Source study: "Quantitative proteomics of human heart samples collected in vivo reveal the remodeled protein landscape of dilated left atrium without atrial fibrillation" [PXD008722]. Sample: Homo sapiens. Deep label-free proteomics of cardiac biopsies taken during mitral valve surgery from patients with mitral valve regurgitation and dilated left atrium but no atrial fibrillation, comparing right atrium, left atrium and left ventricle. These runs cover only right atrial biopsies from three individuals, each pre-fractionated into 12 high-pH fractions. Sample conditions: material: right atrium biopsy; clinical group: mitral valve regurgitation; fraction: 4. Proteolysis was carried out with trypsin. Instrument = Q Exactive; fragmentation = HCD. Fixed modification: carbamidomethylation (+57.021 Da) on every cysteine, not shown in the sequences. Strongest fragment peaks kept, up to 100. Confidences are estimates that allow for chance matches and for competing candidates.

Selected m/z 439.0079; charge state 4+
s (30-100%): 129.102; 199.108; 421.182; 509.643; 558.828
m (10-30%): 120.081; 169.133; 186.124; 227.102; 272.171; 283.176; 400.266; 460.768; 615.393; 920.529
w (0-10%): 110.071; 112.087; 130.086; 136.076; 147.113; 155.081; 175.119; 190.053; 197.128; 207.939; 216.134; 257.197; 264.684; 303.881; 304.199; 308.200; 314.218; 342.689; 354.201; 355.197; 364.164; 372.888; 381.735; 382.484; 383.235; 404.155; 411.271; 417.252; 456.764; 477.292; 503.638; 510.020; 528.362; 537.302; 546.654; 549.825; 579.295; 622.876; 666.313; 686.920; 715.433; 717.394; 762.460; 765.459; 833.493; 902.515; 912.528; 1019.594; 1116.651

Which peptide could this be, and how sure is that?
{"PEPGKKPVSAFSKKPR": 0.99}

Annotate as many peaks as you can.
imm(R-NH3)	112.087
imm(F)	120.081
int. PG	155.081
int. PV-CO	169.133
y1	175.119
int. GK	186.124
int. PV	197.128
a2	199.108
int. SK	216.134
b2	227.102
int. KK	257.197
y4 2+	264.684
y2	272.171
int. PGK	283.176
y5 2+	308.200
int. GKK	314.218
int. PVSA	355.197
y10 3+	372.888
y6 2+	381.735
y14 4+	382.484
y3-NH3	383.235
y3	400.266
int. PGKK	411.271
b8 2+	417.252
b9 2+	460.768
y13 3+	477.292
y14 3+	509.643
y4	528.362
y10-H2O 2+	549.825
y10 2+	558.828
y5	615.393
y11 2+	622.876
y12 2+	686.920
y13 2+	715.433
b7-NH3	717.394
y6	762.460
b8	833.493
b9-H2O	902.515
y9	1019.594
y10	1116.651